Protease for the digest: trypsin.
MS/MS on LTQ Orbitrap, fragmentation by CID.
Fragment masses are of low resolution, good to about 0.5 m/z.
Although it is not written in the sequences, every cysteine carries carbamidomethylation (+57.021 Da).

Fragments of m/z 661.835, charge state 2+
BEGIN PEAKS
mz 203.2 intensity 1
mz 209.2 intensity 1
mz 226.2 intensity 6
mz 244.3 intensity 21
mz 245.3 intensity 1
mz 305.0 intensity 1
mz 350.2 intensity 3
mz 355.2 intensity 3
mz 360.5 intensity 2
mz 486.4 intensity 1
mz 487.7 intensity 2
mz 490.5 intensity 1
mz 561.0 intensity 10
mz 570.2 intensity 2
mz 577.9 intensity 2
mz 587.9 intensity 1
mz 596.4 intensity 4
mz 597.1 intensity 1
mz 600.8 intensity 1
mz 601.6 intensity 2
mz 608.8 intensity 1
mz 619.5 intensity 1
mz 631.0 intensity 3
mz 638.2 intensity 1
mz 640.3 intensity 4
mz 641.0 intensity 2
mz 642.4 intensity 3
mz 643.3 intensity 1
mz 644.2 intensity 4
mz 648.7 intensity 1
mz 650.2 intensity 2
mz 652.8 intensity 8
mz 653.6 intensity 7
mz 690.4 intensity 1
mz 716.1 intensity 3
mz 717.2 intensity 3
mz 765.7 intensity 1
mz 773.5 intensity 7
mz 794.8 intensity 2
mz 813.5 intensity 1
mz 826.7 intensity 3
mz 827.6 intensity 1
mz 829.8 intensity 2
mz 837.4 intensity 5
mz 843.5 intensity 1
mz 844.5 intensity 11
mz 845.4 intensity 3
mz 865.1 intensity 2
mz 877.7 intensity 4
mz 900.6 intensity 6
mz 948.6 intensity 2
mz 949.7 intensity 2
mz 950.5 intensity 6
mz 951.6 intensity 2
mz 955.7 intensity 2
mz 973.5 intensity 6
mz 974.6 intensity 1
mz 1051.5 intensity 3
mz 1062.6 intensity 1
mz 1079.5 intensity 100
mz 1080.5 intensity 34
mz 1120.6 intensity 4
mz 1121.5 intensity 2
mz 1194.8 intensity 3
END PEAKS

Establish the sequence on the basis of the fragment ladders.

Converting the precursor at m/z 661.835 (2+) to neutral mass gives 1321.655 Da.

y ions in order from the C-terminus, measured from water plus a proton (19.018):
y2 244.3: +225.3 = a mass that would fit K/Q + P
y ion 642.4: +398.1 = residues left unassigned
y ion 773.5: +131.1 = M
y ion 844.5: +71.0 = A
y ion 973.5: +129.0 = E
y ion 1120.6: +147.1 = F
From the last y ion to the intact peptide (MH+): 202.1 = a mass that would fit A + M, or D + S, or T + T

The b series goes from the N-terminus, and its starting value is a proton (1.007):
b ion 350.2: +349.2 = a mass that would fit W + Y
b ion 837.4: +487.2 = residues left unassigned
b ion 950.5: +113.1 = L/I
b ion 1079.5: +129.0 = E
The gap from the last b ion to the whole peptide (MH+, less water) is 225.2, which corresponds to a mass that would fit K/Q + P

The complement of y 642.4 lies 156.1 from b 837.4: R

The steps fix <202.1>FEAMRLE<225.3>, where a mass stands for residues that they leave open. I and L are not distinguished.

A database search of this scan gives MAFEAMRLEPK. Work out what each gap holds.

MA weighs 202.078, for the gap of 202.1.
PK weighs 225.148, for the gap of 225.3.
Total: 1321.652 Da calculated, 1321.655 Da from the precursor.

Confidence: secure
Ion assignments: y2-H2O 226.2; y2 244.3; b3 350.2; y3-H2O 355.2; y9++ 561.0; y10++ 596.4; y5 642.4; y5 iso1 643.3; prec-H2O++ 652.8; y6 773.5; b7 837.4; y7 844.5; y7 iso1 845.4; b8 950.5; b8 iso1 951.6; y8 973.5; y8 iso1 974.6; a9 1051.5; b9 1079.5; b9 iso1 1080.5; y9 1120.6; y9 iso1 1121.5